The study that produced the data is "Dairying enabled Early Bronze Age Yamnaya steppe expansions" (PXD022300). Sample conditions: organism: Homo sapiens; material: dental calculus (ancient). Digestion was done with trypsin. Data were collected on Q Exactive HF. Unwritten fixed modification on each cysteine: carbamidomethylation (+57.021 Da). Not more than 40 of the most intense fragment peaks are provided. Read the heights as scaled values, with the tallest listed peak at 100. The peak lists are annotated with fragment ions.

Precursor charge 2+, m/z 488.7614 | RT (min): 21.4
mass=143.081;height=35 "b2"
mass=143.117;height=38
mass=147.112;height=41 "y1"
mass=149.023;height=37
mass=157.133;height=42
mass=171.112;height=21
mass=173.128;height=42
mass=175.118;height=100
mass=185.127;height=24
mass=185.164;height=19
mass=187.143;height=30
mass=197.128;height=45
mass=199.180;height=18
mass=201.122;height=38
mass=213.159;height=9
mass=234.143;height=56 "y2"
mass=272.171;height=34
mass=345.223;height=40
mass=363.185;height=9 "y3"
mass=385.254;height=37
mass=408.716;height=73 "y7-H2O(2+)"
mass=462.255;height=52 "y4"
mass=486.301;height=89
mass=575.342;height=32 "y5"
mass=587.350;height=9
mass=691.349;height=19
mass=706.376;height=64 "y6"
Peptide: AAQMIVESK - firm, 99%
Mods: none
Molecular formula: C41H73N11O14S
Precursor mass error: +2.4 ppm
Intensity explained: 34%
Bonds covered: 7 of 8
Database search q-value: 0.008
Precursor neutral mass: 975.508 Da
Order taken from the database: none